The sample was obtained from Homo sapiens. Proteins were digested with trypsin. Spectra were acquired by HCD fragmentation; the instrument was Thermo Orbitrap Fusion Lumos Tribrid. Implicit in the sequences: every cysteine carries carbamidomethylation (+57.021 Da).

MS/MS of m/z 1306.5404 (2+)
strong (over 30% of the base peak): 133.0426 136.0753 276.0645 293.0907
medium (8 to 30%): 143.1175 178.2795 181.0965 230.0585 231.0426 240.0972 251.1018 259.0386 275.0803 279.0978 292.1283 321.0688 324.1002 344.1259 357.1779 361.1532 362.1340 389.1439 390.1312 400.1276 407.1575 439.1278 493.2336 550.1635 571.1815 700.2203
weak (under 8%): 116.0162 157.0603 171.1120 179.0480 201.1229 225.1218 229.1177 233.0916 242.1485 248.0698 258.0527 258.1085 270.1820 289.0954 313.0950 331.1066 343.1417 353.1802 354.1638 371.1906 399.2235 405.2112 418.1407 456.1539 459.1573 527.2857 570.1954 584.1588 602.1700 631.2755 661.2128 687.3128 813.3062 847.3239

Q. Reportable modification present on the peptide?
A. Yep: deamidation on N18.

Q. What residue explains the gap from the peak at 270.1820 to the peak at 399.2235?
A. Subtraction gives 129.0415, which matches the residue mass of glutamate (E) (129.0426).

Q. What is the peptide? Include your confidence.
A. GIVEQCCTSICSLYQLEN(+0.98)YCN, probability 0.98

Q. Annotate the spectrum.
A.
133.0426	imm(C(cam))
136.0753	imm(Y)
143.1175	a2
171.1120	b2
270.1820	b3
275.0803	y2-H2O
276.0645	y2-NH3
293.0907	y2
343.1417	int(SIC-H2O)
353.1802	int(QLE-H2O)
357.1779	int(VEQ)
361.1532	int(SIC)
371.1906	int(QLE)
399.2235	b4
400.1276	int(EQC-H2O)
405.2112	int(LYQ)
418.1407	int(EQC)
439.1278	y3-NH3
456.1539	y3
527.2857	b5
571.1815	y4
687.3128	b6
700.2203	y5
813.3062	y6

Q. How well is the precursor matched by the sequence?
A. A theoretical m/z of 1306.5422 puts the error at -1.4 ppm.